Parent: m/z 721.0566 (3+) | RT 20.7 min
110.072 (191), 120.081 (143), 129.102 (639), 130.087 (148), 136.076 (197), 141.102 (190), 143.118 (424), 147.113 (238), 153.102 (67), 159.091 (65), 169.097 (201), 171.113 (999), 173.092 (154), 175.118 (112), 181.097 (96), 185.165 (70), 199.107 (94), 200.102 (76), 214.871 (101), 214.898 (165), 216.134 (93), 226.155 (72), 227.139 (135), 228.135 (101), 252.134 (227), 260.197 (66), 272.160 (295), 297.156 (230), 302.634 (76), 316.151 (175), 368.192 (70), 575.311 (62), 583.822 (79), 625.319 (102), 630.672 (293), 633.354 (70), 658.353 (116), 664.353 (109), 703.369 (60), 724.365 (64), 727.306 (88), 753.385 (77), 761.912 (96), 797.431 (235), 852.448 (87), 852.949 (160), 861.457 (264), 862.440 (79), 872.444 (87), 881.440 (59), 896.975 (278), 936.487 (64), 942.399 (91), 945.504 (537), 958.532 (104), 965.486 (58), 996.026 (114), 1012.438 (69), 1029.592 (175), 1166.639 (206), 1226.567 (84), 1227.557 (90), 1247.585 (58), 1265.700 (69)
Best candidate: VATPAQAQEVHANLREWLK (0.99)
PTMs: none
Monoisotopic mass: 2160.1440 Da
Mass error: +1.8 ppm
Bond coverage: 13 of 18
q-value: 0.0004
Protein: Triosephosphate isomerase, cytosolic (LOC100842850, I1HC04)
Location: 176-194
Taxon: Brachypodium distachyon
Neutral mass: 2160.148 Da
Identified fragments:
ion	m/z
y1+	147.113
y2+	260.197
y4+	575.311
y7+	958.532
y8+	1029.592
y9+	1166.639
y9++	583.822
y10+	1265.700
y10++	633.354
y12++	761.912
y13++	797.431
y14++	861.457
y15++	896.975
y16++	945.504
y16+++	630.672
y17++	996.026
y17+++	664.353
b2+	171.113
b3+	272.160
y1-H2O+	129.102
y1-NH3+	130.087
y12-NH3++	753.385
y14-H2O++	852.448
y14-NH3++	852.949
y16-H2O++	936.487
b2-H2O+	153.102
a2+	143.118
PA-CO internal	141.102
PA internal	169.097
AT internal	173.092
TP-H2O internal	181.097
TP internal	199.107
AQ internal	200.102
NL internal	228.135
PAQ internal	297.156
PAQA internal	368.192
imm H	110.072
imm W	159.091

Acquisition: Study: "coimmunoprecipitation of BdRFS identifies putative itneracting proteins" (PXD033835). Organism of origin: Brachypodium distachyon. Sample details: material: leaf; health: healthy; extract: co-immunoprecipitation eluate, in-gel trypsin digest. Enzyme used for proteolysis: trypsin. Mass spectrometer Q Exactive HF, fragmentation HCD.